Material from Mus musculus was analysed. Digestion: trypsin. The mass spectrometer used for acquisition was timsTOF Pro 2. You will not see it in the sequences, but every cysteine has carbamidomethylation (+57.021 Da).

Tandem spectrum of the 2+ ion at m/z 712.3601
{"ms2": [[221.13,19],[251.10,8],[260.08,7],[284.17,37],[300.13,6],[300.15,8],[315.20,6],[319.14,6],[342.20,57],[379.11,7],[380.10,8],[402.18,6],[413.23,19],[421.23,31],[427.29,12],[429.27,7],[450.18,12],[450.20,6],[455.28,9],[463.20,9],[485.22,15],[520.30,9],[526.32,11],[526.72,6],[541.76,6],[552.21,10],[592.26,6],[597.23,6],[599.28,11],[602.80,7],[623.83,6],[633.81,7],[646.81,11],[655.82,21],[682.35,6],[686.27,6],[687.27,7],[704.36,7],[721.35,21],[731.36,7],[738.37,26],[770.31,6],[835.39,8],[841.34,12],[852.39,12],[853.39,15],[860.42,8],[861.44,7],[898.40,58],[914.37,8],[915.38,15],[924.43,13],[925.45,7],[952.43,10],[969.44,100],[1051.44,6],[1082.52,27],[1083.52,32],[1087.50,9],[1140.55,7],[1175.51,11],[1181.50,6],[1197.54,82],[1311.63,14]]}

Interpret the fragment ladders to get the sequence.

Precursor m/z 712.3601, charge 2+, neutral mass 1422.706 Da.

y ladder as read from the C-terminus, with water plus a proton (19.018) as the base:
y2 284.17: +265.15 = a gap that may be H + K (this step gives no order)
y3 421.23: +137.06 = H
y4 520.30: +99.07 = V
y(n) 738.37: +218.07 = a gap that may be A + M(+15.99), or M + S (this step gives no order)
y(n) 898.40: +160.03 = C(+57.02)
y(n) 969.44: +71.04 = A
y(n) 1082.52: +113.08 = L/I
y(n) 1197.54: +115.02 = D
From the last y ion to the intact peptide (MH+): 226.17 = possibly L/I + L/I

b fragments, read from the N-terminus, starting with one proton (1.007):
b(n) 342.20: +341.19 = an unread stretch
b(n) 455.28: +113.08 = L/I
b(n) 526.32: +71.04 = A
b(n) 1140.55: +614.23 = an unread stretch
From the final b ion to the whole peptide (MH+ minus water): 265.15 = a gap that may be H + K (this step gives no order)

From these steps alone: <226.17>DLAC<218.07>VH<265.15>. L = Leu or Ile.

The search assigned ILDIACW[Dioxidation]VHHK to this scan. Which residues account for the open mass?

226.17 = IL (calculated 226.168)
218.07 = W[Dioxidation] (calculated 218.069)
265.15 = HK (calculated 265.154)
Whole peptide: calculated 1422.708 Da, measured 1422.706.

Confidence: 0.90
Labelled peaks: y2 at 284.17, int. DIA at 300.15, b3 at 342.20, y3 at 421.23, a4 at 427.29, b4 at 455.28, y7^2+ at 485.22, y4 at 520.30, b5 at 526.32, y8^2+ at 541.76, int. W[Dioxidation]VHH at 592.26, y9^2+ at 599.28, y10-18^2+ at 646.81, y10^2+ at 655.82, y5-17 at 721.35, y5 at 738.37, y6 at 898.40, y7 at 969.44, y8 at 1082.52, y8 M+1 at 1083.52, b9 at 1140.55, y9 at 1197.54